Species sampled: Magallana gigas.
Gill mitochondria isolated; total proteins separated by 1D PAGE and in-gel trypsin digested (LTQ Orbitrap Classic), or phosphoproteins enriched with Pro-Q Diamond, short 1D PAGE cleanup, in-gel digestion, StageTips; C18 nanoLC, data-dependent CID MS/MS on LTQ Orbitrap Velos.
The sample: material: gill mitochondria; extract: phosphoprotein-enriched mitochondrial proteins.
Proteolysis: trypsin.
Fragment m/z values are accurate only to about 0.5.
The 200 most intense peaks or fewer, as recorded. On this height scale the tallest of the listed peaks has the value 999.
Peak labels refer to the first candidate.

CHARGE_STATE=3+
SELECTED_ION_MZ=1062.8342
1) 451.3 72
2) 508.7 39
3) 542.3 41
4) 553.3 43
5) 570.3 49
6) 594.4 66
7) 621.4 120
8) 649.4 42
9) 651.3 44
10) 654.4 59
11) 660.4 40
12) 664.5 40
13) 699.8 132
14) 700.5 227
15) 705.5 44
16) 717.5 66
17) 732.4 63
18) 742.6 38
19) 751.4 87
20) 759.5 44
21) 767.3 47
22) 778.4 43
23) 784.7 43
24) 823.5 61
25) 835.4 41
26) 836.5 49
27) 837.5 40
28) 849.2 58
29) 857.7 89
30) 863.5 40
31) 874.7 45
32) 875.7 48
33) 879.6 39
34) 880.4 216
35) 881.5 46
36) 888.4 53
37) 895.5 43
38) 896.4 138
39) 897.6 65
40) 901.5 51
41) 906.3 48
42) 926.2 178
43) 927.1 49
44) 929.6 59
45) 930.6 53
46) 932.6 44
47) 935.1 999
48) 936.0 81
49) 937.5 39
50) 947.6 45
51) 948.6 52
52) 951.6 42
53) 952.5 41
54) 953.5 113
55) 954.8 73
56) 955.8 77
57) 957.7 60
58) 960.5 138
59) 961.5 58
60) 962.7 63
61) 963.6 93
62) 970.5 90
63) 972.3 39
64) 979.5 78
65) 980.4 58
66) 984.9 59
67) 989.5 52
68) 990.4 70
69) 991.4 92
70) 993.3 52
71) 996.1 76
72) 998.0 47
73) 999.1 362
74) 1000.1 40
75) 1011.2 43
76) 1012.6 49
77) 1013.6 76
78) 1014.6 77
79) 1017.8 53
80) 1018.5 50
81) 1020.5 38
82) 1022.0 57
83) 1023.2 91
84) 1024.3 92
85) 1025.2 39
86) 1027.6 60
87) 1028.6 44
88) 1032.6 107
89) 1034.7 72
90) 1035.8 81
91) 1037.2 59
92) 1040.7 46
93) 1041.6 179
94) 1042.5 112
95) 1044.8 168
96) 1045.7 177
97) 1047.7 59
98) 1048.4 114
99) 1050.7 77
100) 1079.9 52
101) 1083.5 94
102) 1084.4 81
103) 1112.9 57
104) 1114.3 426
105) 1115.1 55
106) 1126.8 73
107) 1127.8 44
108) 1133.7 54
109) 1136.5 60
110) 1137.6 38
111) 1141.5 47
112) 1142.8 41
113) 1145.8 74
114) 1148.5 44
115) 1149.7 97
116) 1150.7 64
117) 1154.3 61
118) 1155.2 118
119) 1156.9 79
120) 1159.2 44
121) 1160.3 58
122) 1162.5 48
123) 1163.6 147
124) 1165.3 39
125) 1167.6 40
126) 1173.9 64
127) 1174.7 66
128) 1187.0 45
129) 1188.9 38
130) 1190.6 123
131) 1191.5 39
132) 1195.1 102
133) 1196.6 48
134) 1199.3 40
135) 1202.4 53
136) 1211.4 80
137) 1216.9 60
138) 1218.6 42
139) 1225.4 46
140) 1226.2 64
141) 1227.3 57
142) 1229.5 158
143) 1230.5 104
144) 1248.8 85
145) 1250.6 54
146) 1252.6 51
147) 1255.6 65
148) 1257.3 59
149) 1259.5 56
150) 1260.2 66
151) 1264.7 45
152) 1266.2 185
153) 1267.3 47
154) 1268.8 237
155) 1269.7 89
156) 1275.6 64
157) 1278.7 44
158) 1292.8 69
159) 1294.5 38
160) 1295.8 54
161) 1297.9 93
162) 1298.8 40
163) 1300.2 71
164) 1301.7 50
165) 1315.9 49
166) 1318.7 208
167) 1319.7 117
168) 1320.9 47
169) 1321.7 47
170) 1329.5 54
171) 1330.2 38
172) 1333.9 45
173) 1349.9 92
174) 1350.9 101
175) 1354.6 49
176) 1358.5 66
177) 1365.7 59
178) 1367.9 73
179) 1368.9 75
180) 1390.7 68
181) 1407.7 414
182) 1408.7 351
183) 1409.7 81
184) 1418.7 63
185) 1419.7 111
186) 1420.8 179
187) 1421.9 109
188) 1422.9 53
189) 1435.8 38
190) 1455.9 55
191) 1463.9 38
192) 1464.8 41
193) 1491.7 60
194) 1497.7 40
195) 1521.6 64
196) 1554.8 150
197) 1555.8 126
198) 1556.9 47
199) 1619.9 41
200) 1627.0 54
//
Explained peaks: 935.1 is y(18)(2+); 1114.3 is y(22)(2+); 999.1 is y(20)(2+); 1268.8 is y(25)(2+); 880.4 is y(8); 1318.7 is b(13); 1041.6 is b(10)-H2O; 1163.6 is y(23)(2+); 960.5 is b(9); 1190.6 is b(11); 621.4 is y(5); 1319.7 is b(13) 13C; 1042.5 is b(10)-H2O 13C; 970.5 is y(19)(2+); 979.5 is y(9); 451.3 is y(3); 823.5 is y(7); 980.4 is y(9) 13C; 961.5 is b(9) 13C; 881.5 is y(8) 13C; 651.3 is b(6); 1619.9 is b(16); 1191.5 is b(11) 13C
Sequences that fit:
1) ESPSSYPIVVMGAPGFSNNDGTVGAMGIFER, 90%
Chemical formula: C139H212N36O46S2
Calculated monoisotopic mass: 3185.4798 Da
Bond coverage: 12 of 30
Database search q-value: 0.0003
From protein: Integrin alpha first immunoglubulin-like domain-containing protein (A0A8W8MF58)
Taxon: Magallana gigas
Order taken from the database: E1-Y6, P7-I8, V10-M11, P14-F16, S17-T22, A25-M26, G27-I28, F29-R31